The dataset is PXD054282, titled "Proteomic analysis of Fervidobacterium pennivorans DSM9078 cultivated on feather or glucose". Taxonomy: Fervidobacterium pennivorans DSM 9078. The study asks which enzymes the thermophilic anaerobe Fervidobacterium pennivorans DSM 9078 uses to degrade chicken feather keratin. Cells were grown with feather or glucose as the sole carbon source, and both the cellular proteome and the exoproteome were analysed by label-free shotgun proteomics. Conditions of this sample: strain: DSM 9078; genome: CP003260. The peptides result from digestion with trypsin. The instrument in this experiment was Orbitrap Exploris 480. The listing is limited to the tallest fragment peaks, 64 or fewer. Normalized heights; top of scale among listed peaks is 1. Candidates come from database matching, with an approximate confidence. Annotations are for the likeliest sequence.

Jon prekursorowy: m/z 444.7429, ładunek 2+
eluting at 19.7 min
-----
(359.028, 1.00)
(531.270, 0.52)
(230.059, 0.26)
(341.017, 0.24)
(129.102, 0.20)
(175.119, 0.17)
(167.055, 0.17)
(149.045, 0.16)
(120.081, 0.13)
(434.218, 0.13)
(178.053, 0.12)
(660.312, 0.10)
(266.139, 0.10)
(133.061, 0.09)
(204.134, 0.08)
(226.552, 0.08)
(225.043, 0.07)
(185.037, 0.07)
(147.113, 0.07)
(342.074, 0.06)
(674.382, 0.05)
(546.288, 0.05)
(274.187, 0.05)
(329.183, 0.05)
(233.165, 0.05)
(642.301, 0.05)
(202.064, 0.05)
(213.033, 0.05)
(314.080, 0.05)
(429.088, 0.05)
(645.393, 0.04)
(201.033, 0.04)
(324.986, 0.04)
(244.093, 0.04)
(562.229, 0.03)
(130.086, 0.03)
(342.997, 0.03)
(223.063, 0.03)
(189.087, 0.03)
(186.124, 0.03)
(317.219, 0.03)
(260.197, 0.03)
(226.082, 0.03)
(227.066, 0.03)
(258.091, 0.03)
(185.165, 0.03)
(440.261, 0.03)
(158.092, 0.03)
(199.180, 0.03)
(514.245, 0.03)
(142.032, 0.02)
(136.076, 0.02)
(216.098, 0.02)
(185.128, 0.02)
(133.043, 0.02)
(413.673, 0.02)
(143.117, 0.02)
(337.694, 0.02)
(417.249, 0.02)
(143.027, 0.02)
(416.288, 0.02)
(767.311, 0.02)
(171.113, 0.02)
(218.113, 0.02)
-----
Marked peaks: 147.113 is y1 +K, 204.134 is y2 +G, 317.219 is y3 +I, 416.288 is y4 +V, 645.393 is y6 +TQ, 244.093 is b2 +DQ, 129.102 is y1-H2O, 130.086 is y1-NH3, 186.124 is y2-H2O, 226.082 is b2-H2O, 227.066 is b2-NH3, 216.098 is a2
Top candidate: DQTQVIGK
Chance of being right: 0.75
Observed mass: 887.471 Da